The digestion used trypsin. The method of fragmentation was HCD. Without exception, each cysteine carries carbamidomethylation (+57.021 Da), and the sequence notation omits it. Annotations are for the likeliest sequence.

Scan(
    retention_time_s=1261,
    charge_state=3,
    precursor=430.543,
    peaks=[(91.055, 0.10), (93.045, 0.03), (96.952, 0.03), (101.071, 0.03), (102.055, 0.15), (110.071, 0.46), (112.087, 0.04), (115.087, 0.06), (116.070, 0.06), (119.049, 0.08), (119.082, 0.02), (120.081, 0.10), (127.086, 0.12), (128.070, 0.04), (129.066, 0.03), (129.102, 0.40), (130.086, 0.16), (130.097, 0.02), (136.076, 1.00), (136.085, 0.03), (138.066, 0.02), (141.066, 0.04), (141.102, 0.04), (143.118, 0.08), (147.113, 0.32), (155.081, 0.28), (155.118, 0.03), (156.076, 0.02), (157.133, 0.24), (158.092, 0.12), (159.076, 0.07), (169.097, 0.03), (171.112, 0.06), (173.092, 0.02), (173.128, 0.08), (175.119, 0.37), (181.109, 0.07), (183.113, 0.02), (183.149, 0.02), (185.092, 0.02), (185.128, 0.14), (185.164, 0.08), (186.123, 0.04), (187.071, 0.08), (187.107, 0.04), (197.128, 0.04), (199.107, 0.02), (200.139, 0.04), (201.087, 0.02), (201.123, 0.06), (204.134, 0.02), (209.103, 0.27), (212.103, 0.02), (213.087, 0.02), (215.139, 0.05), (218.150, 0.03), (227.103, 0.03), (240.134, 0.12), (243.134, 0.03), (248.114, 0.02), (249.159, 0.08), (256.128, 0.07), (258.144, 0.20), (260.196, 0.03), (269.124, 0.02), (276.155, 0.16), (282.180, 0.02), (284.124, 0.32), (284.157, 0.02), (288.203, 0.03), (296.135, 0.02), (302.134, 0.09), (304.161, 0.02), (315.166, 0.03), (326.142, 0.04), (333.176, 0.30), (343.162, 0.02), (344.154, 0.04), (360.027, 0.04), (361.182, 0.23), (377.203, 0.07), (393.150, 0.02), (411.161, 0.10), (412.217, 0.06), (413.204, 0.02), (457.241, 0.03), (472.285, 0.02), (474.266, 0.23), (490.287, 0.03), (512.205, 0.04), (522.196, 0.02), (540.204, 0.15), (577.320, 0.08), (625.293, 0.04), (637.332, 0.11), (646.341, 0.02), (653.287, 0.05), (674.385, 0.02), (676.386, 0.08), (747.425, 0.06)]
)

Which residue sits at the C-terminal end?
Arginine [R].

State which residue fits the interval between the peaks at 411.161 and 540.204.
Observed 129.043, residue mass 129.043, matched to glutamate (E).

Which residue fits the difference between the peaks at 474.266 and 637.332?
A residue mass of 163.063, that of tyrosine (Y), matches the observed gap of 163.066.

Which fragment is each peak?
102.055 → immonium E
110.071 → immonium H
112.087 → immonium R-NH3
136.076 → immonium Y
158.092 → y1-NH3
175.119 → y1
181.109 → a2
209.103 → b2
296.135 → b3
304.161 → y2
344.154 → y3-NH3
361.182 → y3
393.150 → b4-H2O
411.161 → b4
457.241 → y4-NH3
474.266 → y4
522.196 → b5-H2O
540.204 → b5
625.293 → a6
637.332 → y5
653.287 → b6

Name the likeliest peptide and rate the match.
HASDELYLGER, 0.90 or HASDEIYLGER, 0.05

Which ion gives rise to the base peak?
Peak at m/z 136.076, assigned immonium Y: the immonium ion of tyrosine.

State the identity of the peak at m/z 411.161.
Ion: b4. m/z: 411.161. Corresponds to the first 4 residues (HASD), charge 1+.